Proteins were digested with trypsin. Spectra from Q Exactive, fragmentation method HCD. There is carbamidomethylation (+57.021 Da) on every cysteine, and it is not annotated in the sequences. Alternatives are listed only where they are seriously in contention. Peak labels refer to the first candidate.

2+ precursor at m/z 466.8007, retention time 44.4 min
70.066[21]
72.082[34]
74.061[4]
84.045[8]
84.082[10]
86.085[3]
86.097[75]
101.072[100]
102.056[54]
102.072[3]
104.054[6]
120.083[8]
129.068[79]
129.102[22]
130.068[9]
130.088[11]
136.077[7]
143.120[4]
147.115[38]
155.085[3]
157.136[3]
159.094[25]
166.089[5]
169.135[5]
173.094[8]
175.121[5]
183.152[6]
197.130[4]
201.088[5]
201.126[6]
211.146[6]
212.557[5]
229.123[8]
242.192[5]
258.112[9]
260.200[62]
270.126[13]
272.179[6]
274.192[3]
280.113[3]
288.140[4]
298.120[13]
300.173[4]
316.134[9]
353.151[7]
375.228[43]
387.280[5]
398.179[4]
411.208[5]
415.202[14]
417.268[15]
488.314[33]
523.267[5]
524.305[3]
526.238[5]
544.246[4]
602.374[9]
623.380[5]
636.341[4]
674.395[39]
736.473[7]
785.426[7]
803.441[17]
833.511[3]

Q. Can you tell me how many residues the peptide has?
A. 8 residues long.

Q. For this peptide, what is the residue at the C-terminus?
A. K, lysine.

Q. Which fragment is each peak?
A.
mz,ion
147.115,y1
260.200,y2
524.305,y4
623.380,y5
736.473,y6
833.511,y7
417.268,y7^2+
197.130,b2
129.102,y1-18
130.088,y1-17
169.135,a2
70.066,immonium P
72.082,immonium V
74.061,immonium T
84.082,immonium K-17
86.097,immonium L/I
136.077,immonium Y

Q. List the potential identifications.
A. VPLVYTIK [0.99]

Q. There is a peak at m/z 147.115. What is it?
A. The identity of the m/z 147.115 peak is y1: the last residue (K), charge 1+.